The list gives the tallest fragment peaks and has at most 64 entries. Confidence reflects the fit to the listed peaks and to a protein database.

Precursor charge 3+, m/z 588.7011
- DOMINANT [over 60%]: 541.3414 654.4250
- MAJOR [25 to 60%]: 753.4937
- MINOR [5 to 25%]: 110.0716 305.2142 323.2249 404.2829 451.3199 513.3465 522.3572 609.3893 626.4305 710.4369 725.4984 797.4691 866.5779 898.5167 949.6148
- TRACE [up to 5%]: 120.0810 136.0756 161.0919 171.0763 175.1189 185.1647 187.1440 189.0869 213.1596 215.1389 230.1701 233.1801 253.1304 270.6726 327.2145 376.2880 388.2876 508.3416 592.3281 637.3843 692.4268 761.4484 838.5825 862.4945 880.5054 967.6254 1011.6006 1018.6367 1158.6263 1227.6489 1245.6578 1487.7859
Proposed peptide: (+304.21)-VHLVITSTSAK(+304.21) [99%]
Modifications: a TMTpro tag on the N-terminus and a TMTpro tag on K11; Molecular formula: C67[13C]14H140N16[15N]4O22; Error: +0.7 ppm; Intensity explained: 90%; Cleavages seen: 10 of 10; Protein: Collagen alpha-1(XII) chain (COL12A1, A0A9F2NBY7); Protein's organism: Python bivittatus
Explained peaks: b2 = 541.3414, b3 = 654.4250, b4 = 753.4937, y1 = 451.3199, b1 = 404.2829, a4 = 725.4984, y3 = 609.3893, immonium H = 110.0716, y2 = 522.3572, y5 = 797.4691, a3 = 626.4305, y6 = 898.5167, b5 = 866.5779, y4 = 710.4369, a2 = 513.3465, b6-H2O = 949.6148, whole tag = 305.2142, y7 = 1011.6006, internal TS-H2O = 171.0763, internal LV-CO = 185.1647, a5 = 838.5825, internal LV = 213.1596, internal IT = 215.1389, a1 = 376.2880, internal TS = 189.0869, b6 = 967.6254, internal TS-CO = 161.0919, y4-H2O = 692.4268, y6-H2O = 880.5054, internal IT-CO = 187.1440

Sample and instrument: The sample under study is from Python bivittatus. Sample details: material: heart ventricle tissue; mixed: pooled feeding timepoints (TMT multiplex). Proteins were proteolysed with trypsin. Instrument = Q Exactive HF-X. Where isotope peaks gave a fragment's charge, it was converted to its singly charged m/z.